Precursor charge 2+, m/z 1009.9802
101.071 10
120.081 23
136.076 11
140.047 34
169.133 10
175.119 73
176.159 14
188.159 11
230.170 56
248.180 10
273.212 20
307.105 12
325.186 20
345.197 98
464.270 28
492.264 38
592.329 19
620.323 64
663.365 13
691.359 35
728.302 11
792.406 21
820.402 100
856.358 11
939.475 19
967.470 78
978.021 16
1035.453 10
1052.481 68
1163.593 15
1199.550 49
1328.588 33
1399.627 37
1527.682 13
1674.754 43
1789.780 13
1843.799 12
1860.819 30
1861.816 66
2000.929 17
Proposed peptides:
#1 [TMT6plex]-DFQAEFPVQC[Carbamidomethyl]TYER - 0.99
Modifications: a TMT 6/10/11-plex tag on the N-terminus and carbamidomethylation on C10
Error: +2.6 ppm
Species: Nematostella vectensis
Fragment matches:
- Imm-Q, 101.071
- Imm-F, 120.081
- Imm-Y, 136.076
- y1, 175.119
- tag ion, 230.170
- int. PVQ, 325.186
- b1, 345.197
- a2, 464.270
- b2, 492.264
- a3, 592.329
- b3, 620.323
- a4, 663.365
- b4, 691.359
- y5, 728.302
- a5, 792.406
- b5, 820.402
- y6, 856.358
- a6, 939.475
- b6, 967.470
- y8-NH3, 1035.453
- y8, 1052.481
- b8, 1163.593
- y9, 1199.550
- y10, 1328.588
- y11, 1399.627
- y12, 1527.682
- y13, 1674.754

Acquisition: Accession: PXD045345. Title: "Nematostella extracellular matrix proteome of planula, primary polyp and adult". Organism of origin: Nematostella vectensis. Conditions of this sample: material: decellularized mesoglea (extracellular matrix). Digestion enzyme: trypsin. The data come from Q Exactive.